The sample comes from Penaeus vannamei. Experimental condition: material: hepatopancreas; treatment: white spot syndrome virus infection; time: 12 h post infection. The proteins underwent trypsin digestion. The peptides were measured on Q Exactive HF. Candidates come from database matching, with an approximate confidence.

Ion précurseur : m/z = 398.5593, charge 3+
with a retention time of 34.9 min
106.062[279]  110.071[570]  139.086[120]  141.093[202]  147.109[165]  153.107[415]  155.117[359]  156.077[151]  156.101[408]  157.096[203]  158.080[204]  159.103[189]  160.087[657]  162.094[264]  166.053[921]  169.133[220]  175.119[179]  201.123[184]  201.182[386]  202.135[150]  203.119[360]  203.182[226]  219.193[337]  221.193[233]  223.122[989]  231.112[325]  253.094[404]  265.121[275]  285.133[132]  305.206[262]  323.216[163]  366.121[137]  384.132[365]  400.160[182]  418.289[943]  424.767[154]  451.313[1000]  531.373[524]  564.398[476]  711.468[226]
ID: VMDHFIK(itraq8) (0.99)
Mods: an iTRAQ 8-plex tag on K7; Calculated mass: 1192.6581 Da; Precursor mass error: -1.7 ppm; Measured neutral mass: 1192.656 Da; Stretches of unproven order: V1-M2
Ions assigned: imm. H at 110.07, a2 at 203.12, b2 at 231.11, internal-MDH at 384.13, internal-DHF at 400.16, y4++ at 424.77, y1 at 451.31, y2 at 564.40, y3 at 711.47